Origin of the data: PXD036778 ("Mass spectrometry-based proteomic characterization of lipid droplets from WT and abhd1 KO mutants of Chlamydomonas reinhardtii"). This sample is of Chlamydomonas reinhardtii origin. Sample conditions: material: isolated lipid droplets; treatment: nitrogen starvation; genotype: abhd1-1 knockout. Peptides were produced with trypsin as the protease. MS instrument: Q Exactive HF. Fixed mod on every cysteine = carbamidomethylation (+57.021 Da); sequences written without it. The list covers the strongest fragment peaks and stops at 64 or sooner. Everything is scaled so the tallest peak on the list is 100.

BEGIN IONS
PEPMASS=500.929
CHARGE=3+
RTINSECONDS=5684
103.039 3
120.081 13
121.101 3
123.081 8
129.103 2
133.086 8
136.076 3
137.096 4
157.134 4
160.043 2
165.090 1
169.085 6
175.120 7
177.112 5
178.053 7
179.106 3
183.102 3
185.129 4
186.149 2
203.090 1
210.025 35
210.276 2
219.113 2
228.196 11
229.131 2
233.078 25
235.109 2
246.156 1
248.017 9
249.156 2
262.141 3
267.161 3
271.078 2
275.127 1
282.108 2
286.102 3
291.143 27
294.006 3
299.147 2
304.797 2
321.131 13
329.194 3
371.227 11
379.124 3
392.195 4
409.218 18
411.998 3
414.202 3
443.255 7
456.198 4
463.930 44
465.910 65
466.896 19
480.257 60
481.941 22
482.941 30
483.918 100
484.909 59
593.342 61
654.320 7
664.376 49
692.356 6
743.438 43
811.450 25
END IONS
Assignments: 175.120: y1 +R; 246.156: y2 +A; 409.218: y3 +Y; 480.257: y4 +A; 593.342: y5 +L; 664.376: y6 +A; 811.450: y7 +F; 185.129: b2 +LA; 229.131: y2-NH3; 392.195: y3-NH3; 157.134: a2; 120.081: F immonium; 136.076: Y immonium
Top hit: LATSDTTFALAYAR (prob. 99%)
Modified residues: none
Theoretical neutral mass: 1499.7620 Da
Bonds covered: 8 of 13
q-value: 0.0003
From protein: Uncharacterized protein (CHLRE_05g241950v5, A8I528)
Residues: 207-220
Organism: Chlamydomonas reinhardtii
Measured neutral mass: 1499.765 Da
Stretches of unproven order: L1-A2, T3-T7